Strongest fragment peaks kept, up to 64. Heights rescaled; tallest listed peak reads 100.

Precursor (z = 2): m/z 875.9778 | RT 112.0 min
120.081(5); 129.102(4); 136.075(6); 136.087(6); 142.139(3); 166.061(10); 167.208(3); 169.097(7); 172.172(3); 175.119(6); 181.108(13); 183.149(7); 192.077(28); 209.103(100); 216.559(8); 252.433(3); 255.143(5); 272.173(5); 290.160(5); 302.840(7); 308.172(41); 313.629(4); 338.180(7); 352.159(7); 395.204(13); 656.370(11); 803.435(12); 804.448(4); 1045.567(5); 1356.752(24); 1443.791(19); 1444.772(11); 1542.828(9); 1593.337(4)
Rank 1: AHVSPITLEFPSVTPR
Estimated confidence: 99%
PTMs: none
Precursor mass error: -0.2 ppm
Matched intensity: 65%
Bond coverage: 8 of 15
Protein match: Hydrogenase-4 component G (hyfG, B4EXC1)
Taxon: Proteus mirabilis
Order taken from the database: A1-H2, P5-T7, L8-E9, P11-T14
Fragment annotation:
| m/z | ion |
|---|---|
| 120.081 | immonium F |
| 175.119 | y(1) |
| 181.108 | a(2) |
| 209.103 | b(2) |
| 255.143 | y(2)-NH3 |
| 272.173 | y(2) |
| 290.160 | b(3)-H2O |
| 308.172 | b(3) |
| 395.204 | b(4) |
| 656.370 | y(6) |
| 803.435 | y(7) |
| 1045.567 | y(9) |
| 1356.752 | y(12) |
| 1443.791 | y(13) |

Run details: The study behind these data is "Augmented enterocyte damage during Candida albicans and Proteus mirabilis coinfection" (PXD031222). The study covers Candida albicans and Proteus mirabilis HI4320. Sample conditions: strain: HI4320; medium: KBM cell culture medium; treatment: none (unconditioned medium); time: 5 h. The sample was digested using trypsin. What were the spectra measured on? Q Exactive HF.